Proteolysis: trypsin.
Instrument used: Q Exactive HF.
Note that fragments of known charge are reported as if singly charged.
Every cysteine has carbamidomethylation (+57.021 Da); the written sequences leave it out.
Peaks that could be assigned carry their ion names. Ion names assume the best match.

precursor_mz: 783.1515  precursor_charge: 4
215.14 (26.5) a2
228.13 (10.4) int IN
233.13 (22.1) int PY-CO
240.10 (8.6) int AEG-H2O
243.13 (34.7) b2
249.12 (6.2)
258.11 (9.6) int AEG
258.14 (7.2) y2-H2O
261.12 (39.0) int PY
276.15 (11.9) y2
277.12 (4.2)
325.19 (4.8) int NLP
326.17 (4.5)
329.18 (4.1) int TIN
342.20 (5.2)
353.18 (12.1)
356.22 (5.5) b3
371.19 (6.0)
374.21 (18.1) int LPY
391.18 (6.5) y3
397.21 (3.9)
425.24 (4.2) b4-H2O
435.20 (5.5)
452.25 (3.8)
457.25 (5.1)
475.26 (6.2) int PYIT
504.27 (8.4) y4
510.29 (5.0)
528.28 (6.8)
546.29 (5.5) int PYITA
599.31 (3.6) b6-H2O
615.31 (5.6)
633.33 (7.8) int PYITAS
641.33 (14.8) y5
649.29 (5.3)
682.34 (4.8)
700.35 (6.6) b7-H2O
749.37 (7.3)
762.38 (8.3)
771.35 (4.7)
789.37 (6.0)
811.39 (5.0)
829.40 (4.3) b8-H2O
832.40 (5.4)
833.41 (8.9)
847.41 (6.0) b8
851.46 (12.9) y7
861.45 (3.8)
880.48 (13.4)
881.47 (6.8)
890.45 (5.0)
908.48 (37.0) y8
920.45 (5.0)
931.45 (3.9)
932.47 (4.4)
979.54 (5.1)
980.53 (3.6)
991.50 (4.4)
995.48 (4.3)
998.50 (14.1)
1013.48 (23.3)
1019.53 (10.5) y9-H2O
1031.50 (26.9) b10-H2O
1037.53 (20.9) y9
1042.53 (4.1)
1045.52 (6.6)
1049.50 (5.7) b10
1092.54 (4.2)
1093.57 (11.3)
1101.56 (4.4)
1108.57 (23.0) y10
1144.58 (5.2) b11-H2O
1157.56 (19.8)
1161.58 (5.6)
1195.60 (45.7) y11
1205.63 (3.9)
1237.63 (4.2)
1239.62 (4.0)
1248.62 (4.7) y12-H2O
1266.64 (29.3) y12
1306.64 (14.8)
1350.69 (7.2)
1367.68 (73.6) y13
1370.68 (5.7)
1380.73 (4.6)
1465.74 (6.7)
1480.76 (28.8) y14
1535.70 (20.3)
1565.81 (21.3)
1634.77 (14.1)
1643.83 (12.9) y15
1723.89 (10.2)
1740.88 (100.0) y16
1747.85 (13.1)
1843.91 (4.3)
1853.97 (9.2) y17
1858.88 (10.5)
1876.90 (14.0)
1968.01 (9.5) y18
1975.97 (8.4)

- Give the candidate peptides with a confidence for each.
  - IELSSSTETTINLPYITASAEGPLHLDEK (99%)

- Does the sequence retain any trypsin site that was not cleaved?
  No missed cleavages.

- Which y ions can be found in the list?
  y2, y3, y4, y5, y7, y8, y9, y10, y11, y12, y13, y14, y15, y16, y17 and y18.

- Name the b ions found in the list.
  b2, b3, b8 and b10.

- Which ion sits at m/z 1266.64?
  m/z 1266.64 is identified as y12, representing the last 12 residues (ASAEGPLHLDEK), charge 1+.